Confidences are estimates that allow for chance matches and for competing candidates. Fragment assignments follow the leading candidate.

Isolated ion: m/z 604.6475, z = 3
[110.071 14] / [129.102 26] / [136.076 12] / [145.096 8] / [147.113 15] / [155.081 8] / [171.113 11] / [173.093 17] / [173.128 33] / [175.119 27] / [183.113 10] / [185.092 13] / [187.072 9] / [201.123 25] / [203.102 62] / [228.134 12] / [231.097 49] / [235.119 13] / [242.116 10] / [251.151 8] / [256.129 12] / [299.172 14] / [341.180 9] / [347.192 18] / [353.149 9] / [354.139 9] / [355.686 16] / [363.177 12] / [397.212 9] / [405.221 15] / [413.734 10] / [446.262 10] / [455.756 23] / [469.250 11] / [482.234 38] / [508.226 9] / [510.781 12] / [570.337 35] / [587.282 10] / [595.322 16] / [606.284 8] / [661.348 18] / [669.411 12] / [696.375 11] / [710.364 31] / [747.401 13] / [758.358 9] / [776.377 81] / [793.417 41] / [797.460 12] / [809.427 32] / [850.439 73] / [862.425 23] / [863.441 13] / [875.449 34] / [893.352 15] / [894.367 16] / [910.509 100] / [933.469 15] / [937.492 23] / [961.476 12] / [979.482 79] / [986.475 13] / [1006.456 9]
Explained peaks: 776.377 = y8+ | 875.449 = y9+ | 809.427 = b7+ | 710.364 = b6+ | 129.102 = y1-H2O+ | 937.492 = b8+ | 347.192 = y3+ | 661.348 = y7+ | 355.686 = b6++ | 405.221 = b7++ | 147.113 = y1+ | 110.071 = immonium H | 986.475 = y10-NH3+ | 469.250 = b8++ | 183.113 = b2-NH3+ | 446.262 = y4+ | 758.358 = y8-H2O+
Ranking:
  KAHLMEVQVN(deam)GGTVAEK (0.99)
PTMs: deamidation on N10 | Calculated mass: 1810.9247 Da | Cleavages seen: 8 of 16 | Source protein: Large ribosomal subunit protein uL3 (RPL3, P39872) | Taxon: Bos taurus

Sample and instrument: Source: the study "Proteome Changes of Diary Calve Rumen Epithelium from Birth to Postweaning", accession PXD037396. The sample comes from Bos taurus. Conditions of this sample: strain: Holstein; material: rumen epithelium. Digestion of the proteins employed trypsin. The measurements used Q Exactive HF as the mass spectrometer and HCD for fragmentation.